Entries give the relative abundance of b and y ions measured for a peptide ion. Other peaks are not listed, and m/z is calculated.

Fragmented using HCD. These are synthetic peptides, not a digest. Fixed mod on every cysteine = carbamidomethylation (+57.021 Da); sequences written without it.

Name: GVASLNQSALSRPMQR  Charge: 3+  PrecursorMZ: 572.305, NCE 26
157.0972	0.203 = b2
175.1190	0.010 = y1
228.1343	0.071 = b3
315.1663	0.036 = b4
387.7056	0.017 = y6^2
428.2504	0.012 = b5
444.2476	0.021 = y7^2
479.7662	0.020 = y8^2
523.2822	0.091 = y9^2
531.2708	0.015 = y4
587.3115	0.116 = y10^2
644.3329	0.550 = y11^2
700.8750	0.285 = y12^2
744.3910	0.570 = y13^2
770.8987	0.066 = b15^2
779.9095	1.000 = y14^2

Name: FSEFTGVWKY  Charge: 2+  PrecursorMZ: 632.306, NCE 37
182.0812	0.116 = y1
235.1077	0.427 = b2
310.1761	1.000 = y2
364.1503	0.261 = b3
496.2554	0.699 = y3
595.3239	0.061 = y4
652.3453	0.232 = y5
669.2878	0.027 = b6
753.3930	0.265 = y6
900.4614	0.244 = y7
954.4356	0.019 = b8
1029.5040	0.132 = y8
1116.5360	0.203 = y9

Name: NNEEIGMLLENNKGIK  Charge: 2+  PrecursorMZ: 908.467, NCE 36
147.1128	0.103 = y1
229.0931	1.000 = b2
260.1969	0.025 = y2
317.2183	0.223 = y3
358.1357	0.761 = b3
445.3133	0.191 = y4
487.1783	0.451 = b4
559.3562	0.172 = y5
673.3992	0.383 = y6
802.4418	0.391 = y7
915.5258	0.406 = y8
1028.6099	0.288 = y9
1159.6504	0.145 = y10
1216.6719	0.734 = y11
1329.7559	0.194 = y12
1458.7985	0.029 = y13

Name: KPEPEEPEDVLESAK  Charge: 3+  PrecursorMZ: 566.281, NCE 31
147.1128	0.071 = y1
218.1499	0.042 = y2
226.1550	0.121 = b2
274.1579	0.017 = y5^2
291.1501	0.012 = b5^2
305.1819	0.193 = y3
323.6921	0.016 = y6^2
355.1976	0.202 = b3
355.6714	0.022 = b6^2
381.2056	0.021 = y7^2
404.1978	0.033 = b7^2
434.2245	0.235 = y4
452.2504	0.036 = b4
468.7191	0.018 = b8^2
494.2533	0.656 = y9^2
526.2325	0.044 = b9^2
547.3086	0.508 = y5
575.7668	0.013 = b10^2
581.2930	0.352 = b5
646.3770	0.183 = y6
671.8223	0.017 = y12^2
710.3356	1.000 = b6
761.4039	0.566 = y7
890.4465	0.204 = y8
936.4309	0.047 = b8
987.4993	0.205 = y9
1051.4579	0.166 = b9
1150.5262	0.057 = b10

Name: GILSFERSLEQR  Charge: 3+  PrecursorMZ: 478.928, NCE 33
171.1128	0.100 = b2
175.1190	0.049 = y1
284.1969	0.013 = b3
303.1775	0.146 = y2
371.2289	0.003 = b4
394.7223	0.049 = y6^2
432.2201	0.016 = y3
459.2436	0.030 = y7^2
532.7778	0.145 = y8^2
545.3042	0.010 = y4
576.2938	0.660 = y9^2
632.3362	0.039 = y5
632.8359	1.000 = y10^2
689.3779	0.002 = y11^2

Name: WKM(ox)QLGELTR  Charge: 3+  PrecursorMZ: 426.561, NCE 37
158.0944	0.094 = b2^2
175.1190	0.341 = y1
195.1290	0.010 = y3^2
231.6121	0.033 = b3^2
276.1666	0.227 = y2
288.1610	0.008 = y5^2
315.1815	0.061 = b2
389.2507	0.451 = y3
462.2169	0.071 = b3
518.2933	0.216 = y4
546.2975	0.008 = y9^2
575.3148	1.000 = y5
590.2755	0.019 = b4
688.3988	0.138 = y6
760.3810	0.008 = b6
816.4574	0.100 = y7
963.4928	0.014 = y8

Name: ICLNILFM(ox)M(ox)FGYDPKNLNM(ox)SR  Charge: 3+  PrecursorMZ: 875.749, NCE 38
175.1190	0.117 = y1
205.0968	0.034 = y3^2
262.1510	0.093 = y2
274.1220	1.000 = b2
387.2061	0.130 = b3
409.1864	0.046 = y3
488.2556	0.163 = y8^2
501.2490	0.173 = b4
523.2293	0.087 = y4
614.3331	0.060 = b5
636.3134	0.071 = y5
655.8115	0.021 = y11^2
729.3457	0.047 = y12^2
750.3563	0.167 = y6
878.4512	0.043 = y7
975.5040	0.586 = y8
1090.5310	0.073 = y9
1253.5942	0.019 = y10
1310.6157	0.066 = y11
1457.6842	0.031 = y12

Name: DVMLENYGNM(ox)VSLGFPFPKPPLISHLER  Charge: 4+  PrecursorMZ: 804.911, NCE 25
175.1190	0.070 = y1
215.1026	0.529 = b2
321.1719	0.030 = y5^2
346.1431	0.658 = b3
417.2456	0.025 = y3
459.2272	0.243 = b4
510.9646	0.193 = y13^3
531.3087	0.413 = y9^2
554.3045	0.030 = y4
559.9874	0.055 = y14^3
578.9945	0.047 = y15^3
588.2698	0.141 = b5
595.3562	0.027 = y10^2
616.6892	0.049 = y16^3
641.3365	0.078 = y5
643.8826	0.314 = y11^2
645.6999	0.061 = y17^3
702.3127	0.061 = b6
717.4168	0.062 = y12^2
727.7345	0.062 = y19^3
765.9432	0.925 = y13^2
784.7559	0.106 = y21^3
839.1104	0.170 = y22^3
865.3760	0.143 = b7
867.9882	0.799 = y15^2
877.1247	0.113 = y23^3
920.1389	0.036 = y24^3
924.5302	0.338 = y16^2
957.8336	0.029 = y25^3
964.5574	0.057 = y8
968.0462	1.000 = y17^2
1001.5137	0.060 = y26^3
1017.5804	0.307 = y18^2
1061.6102	0.358 = y9
1091.0981	0.066 = y19^2
1148.1195	0.043 = y20^2
1176.6302	0.168 = y21^2
1183.4758	0.050 = b10
1258.1620	0.038 = y22^2
1286.7579	0.068 = y11
1315.1833	0.028 = y23^2

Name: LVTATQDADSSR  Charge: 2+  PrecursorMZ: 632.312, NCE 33
175.1190	0.352 = y1
213.1598	0.708 = b2
262.1510	0.041 = y2
314.2074	0.227 = b3
349.1830	0.144 = y3
385.2445	0.058 = b4
440.1938	0.259 = y8^2
464.2100	0.089 = y4
475.7123	0.027 = y9^2
486.2922	0.045 = b5
526.2361	0.309 = y10^2
535.2471	0.199 = y5
575.7704	0.115 = y11^2
650.2740	0.372 = y6
729.3777	0.046 = b7
778.3326	0.443 = y7
879.3802	0.599 = y8
950.4174	0.370 = y9
1051.4651	1.000 = y10

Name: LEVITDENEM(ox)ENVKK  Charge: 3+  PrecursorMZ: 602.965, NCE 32
147.1128	0.474 = y1
243.1339	1.000 = b2
275.2078	0.182 = y2
342.2024	0.180 = b3
488.3191	0.058 = y4
568.7662	0.108 = y9^2
617.3617	0.110 = y5
626.2797	0.179 = y10^2
676.8035	0.399 = y11^2
733.3456	0.374 = y12^2
764.3971	0.113 = y6
782.8798	0.204 = y13^2
1007.4826	0.142 = y8
1136.5253	0.078 = y9
1251.5521	0.075 = y10
1352.5999	0.247 = y11

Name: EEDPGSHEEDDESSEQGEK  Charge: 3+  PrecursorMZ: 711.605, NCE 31
147.1128	0.101 = y1
259.0925	0.197 = b2
333.1768	0.288 = y3
461.2354	0.369 = y4
590.2780	0.263 = y5
677.3101	0.367 = y6
764.3421	0.885 = y7
880.3481	1.000 = y16^2
893.3847	0.232 = y8
937.8616	0.186 = y17^2

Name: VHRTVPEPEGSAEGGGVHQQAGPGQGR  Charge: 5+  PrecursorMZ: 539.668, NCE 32
175.1190	0.035 = y1
232.1404	0.075 = y2
237.1346	0.077 = b2
247.6453	0.010 = b4^2
257.6403	0.413 = y5^2
286.1510	0.078 = y6^2
297.1795	0.071 = b5^2
321.6695	0.009 = y7^2
345.7059	0.055 = b6^2
349.1857	0.020 = b9^3
360.1990	0.068 = y3
368.1928	0.012 = b10^3
393.2357	0.027 = b3
397.2035	0.010 = b11^3
397.8708	0.005 = y12^3
410.2272	0.283 = b7^2
417.2205	0.258 = y4
435.8851	0.012 = y14^3
458.7536	0.168 = b8^2
478.8993	0.007 = y15^3
494.2834	0.039 = b4
502.5783	0.008 = y16^3
514.2732	0.593 = y5
518.2576	0.251 = y10^2
523.2749	0.262 = b9^2
551.7856	0.300 = b10^2
567.7917	0.038 = y11^2
571.2947	0.394 = y6
593.3518	0.363 = b5
595.3016	0.384 = b11^2
596.3025	0.133 = y12^2
624.8132	0.222 = y13^2
625.9612	0.025 = y20^3
630.8202	0.184 = b12^2
642.3318	0.176 = y7
653.3240	1.000 = y14^2
684.9997	0.018 = b20^3
695.3415	0.065 = b13^2
717.8453	0.265 = y15^2
723.8522	0.021 = b14^2
752.3630	0.044 = b15^2
753.3638	0.109 = y16^2
770.3904	0.123 = y8
796.8798	0.010 = y17^2
819.4471	0.459 = b7
825.3906	0.016 = y18^2
889.9119	0.010 = y19^2
898.4490	0.111 = y9
1035.5078	0.042 = y10
1045.5425	0.029 = b9
1102.5640	0.010 = b10